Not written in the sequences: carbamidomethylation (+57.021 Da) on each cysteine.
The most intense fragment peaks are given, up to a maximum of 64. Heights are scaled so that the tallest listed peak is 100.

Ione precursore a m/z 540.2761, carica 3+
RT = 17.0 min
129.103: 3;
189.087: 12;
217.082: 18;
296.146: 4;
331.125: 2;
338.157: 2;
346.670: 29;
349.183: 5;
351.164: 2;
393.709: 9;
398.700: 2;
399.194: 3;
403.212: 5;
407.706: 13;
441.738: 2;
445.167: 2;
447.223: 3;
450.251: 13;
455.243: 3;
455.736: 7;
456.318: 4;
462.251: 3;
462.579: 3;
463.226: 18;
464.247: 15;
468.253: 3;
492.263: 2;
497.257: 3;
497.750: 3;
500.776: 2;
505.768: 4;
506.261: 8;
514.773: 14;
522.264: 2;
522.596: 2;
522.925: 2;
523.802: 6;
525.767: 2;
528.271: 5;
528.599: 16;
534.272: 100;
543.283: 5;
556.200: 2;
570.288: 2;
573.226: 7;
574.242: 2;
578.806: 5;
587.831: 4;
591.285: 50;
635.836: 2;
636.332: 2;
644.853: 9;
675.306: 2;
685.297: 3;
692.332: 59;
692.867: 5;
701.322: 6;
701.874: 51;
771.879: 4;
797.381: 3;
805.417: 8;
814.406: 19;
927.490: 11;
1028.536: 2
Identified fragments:
mz,ion
189.087,a2
217.082,b2
296.146,y6++
331.125,b3
338.157,y7-NH3++
346.670,y7++
349.183,y3
351.164,b6++
398.700,b7-H2O++
399.194,b7-NH3++
403.212,y8++
407.706,b7++
445.167,b4
455.243,b8-H2O++
455.736,b8-NH3++
456.318,internal KLLT
463.226,y4
464.247,b8++
468.253,y13+++
505.768,b9-H2O++
506.261,b9-NH3++
514.773,b9++
523.802,y10++
543.283,b10++
556.200,b5-NH3
570.288,b11-NH3++
573.226,b5
578.806,b11++
587.831,y11++
591.285,y6
636.332,y12-NH3++
644.853,y12++
675.306,y7-NH3
692.332,y7
692.867,y13-H2O++
701.322,b6
701.874,y13++
797.381,b7-NH3
805.417,y8
814.406,b7
927.490,b8
1028.536,b9
Sequences that fit:
1. SENNQKLLTGANSSR - 0.99
Modifications: none; Molecular formula: C64H111N23O26; Monoisotopic mass: 1617.8071 Da; Error: -0.4 ppm; Matched intensity: 70%; Measured neutral mass: 1617.806 Da; Order taken from the database: S1-E2, S13-R15

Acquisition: Conditions of this sample: run type: standard. Fragmented using HCD. The peptides are synthetic standards.